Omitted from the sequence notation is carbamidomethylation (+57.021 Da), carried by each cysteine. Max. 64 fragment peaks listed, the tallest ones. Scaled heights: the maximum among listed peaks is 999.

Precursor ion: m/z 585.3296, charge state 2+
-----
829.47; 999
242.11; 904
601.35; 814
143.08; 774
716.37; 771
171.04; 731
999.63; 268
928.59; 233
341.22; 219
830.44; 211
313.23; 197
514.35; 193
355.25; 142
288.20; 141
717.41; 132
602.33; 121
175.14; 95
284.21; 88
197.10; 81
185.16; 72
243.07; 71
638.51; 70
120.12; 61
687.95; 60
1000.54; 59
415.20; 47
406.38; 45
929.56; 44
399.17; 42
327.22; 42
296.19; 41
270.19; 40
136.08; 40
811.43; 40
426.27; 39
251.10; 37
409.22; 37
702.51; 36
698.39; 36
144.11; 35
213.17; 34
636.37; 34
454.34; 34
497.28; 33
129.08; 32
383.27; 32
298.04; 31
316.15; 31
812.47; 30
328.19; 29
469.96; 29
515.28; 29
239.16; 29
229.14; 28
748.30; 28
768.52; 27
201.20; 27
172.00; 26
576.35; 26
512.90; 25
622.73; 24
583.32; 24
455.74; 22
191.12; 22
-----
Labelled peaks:
- 829.47: y7
- 242.11: b3
- 601.35: y5
- 143.08: a2
- 716.37: y6
- 171.04: b2
- 999.63: y9
- 928.59: y8
- 341.22: b4
- 830.44: y7 iso1
- 313.23: a4
- 514.35: y4
- 288.20: y2
- 717.41: y6 iso1
- 602.33: y5 iso1
- 175.14: y1
- 1000.54: y9 iso1
- 415.20: y7²⁺
- 929.56: y8 iso1
- 399.17: y3-H2O
- 270.19: y2-H2O
- 811.43: y7-H2O
- 698.39: y6-H2O
- 454.34: b5
- 497.28: y4-NH3
- 515.28: y4 iso1
- 576.35: p-H2O²⁺
- 583.32: y5-H2O
Rank 1: AVAVLDSPELR (prob. 0.99)
Elemental formula: C51H88N14O17
Mass error: -0.5 ppm
Intensity explained: 83%
Bonds covered: 8 of 10
Precursor neutral mass: 1168.645 Da
Order taken from the database: A1-V2, P8-E9

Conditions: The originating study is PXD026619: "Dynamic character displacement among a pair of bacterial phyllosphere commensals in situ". Species listed for the study: Rhizobium sp. Leaf68 and Sphingomonas sp. Leaf257. Two leaf commensal bacteria, Sphingomonas Leaf257 and Rhizobium Leaf68, were recovered from Arabidopsis phyllosphere after mono- or co-colonization and their proteomes compared. Growth on agar served as a reference to in planta conditions. The aim was to test whether co-occurrence shifts proteome allocation. Protein digestion was performed with trypsin. Instrument: Orbitrap Fusion (fragmentation by HCD). Fragment tolerance: 0.5 m/z.